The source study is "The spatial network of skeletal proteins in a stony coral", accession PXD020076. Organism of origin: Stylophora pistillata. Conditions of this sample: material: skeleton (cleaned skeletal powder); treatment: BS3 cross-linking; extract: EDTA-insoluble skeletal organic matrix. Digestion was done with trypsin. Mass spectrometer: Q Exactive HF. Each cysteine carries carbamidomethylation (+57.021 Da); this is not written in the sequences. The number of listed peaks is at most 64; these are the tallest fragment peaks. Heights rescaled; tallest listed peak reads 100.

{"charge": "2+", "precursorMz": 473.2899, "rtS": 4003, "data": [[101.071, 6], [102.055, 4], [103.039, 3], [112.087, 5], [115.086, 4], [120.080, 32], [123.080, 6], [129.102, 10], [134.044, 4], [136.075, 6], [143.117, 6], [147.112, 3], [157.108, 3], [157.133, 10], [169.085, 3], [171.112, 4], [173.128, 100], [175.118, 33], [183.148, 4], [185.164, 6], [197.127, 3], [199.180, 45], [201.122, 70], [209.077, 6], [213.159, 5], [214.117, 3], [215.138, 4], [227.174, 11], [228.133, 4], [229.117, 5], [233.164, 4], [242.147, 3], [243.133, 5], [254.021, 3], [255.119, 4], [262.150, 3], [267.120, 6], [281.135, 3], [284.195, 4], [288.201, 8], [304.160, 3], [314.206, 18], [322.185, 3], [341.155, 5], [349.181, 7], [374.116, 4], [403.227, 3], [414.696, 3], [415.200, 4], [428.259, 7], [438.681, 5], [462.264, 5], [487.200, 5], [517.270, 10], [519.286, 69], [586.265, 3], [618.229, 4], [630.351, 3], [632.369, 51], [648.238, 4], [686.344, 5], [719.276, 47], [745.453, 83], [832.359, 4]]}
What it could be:
  TVLLGLSSR (99%)
Error: -0.2 ppm
Matched intensity: 65%
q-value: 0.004
Species: Stylophora pistillata
Residues the ladder does not order: T1-V2
Peak annotations:
175.118 y1
262.150 y2
349.181 y3
462.264 y4
519.286 y5
632.369 y6
745.453 y7
201.122 b2
314.206 b3
157.108 y1-H2O
173.128 a2
143.117 internal LG-CO
171.112 internal LG
185.164 internal VL-CO
199.180 internal LL-CO
213.159 internal VL
227.174 internal LL
284.195 internal LLG
112.087 immonium R-NH3